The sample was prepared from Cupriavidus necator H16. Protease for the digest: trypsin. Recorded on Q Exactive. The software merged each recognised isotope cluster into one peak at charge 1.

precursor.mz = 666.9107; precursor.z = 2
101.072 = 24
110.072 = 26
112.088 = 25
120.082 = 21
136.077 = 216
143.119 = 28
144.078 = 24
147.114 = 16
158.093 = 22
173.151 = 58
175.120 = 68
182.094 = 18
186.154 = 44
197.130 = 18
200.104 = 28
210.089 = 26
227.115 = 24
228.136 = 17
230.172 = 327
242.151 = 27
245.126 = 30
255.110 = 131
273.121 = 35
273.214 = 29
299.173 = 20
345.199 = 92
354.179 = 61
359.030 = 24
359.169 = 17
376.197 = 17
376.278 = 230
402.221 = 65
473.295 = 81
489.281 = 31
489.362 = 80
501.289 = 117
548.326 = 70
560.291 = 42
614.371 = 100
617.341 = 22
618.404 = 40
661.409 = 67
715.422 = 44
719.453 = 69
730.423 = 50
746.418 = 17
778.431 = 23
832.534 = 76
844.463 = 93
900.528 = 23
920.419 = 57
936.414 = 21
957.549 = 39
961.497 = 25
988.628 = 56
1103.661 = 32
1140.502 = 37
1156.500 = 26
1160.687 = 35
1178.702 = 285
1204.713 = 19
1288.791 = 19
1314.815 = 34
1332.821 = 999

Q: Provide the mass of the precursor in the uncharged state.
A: In daltons, 1331.807, from (m/z − 1.00728) × 2.

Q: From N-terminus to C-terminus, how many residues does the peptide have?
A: A total of 8 residues.

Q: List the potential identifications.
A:
- [TMT6plex]-DGVLTEIK[TMT6plex] (99%)

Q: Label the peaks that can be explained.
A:
376.278: y1
489.362: y2
618.404: y3
719.453: y4
832.534: y5
988.628: y7
345.199: b1
402.221: b2
501.289: b3
614.371: b4
715.422: b5
844.463: b6
957.549: b7
473.295: a3
1332.821: precursor
230.172: intact tag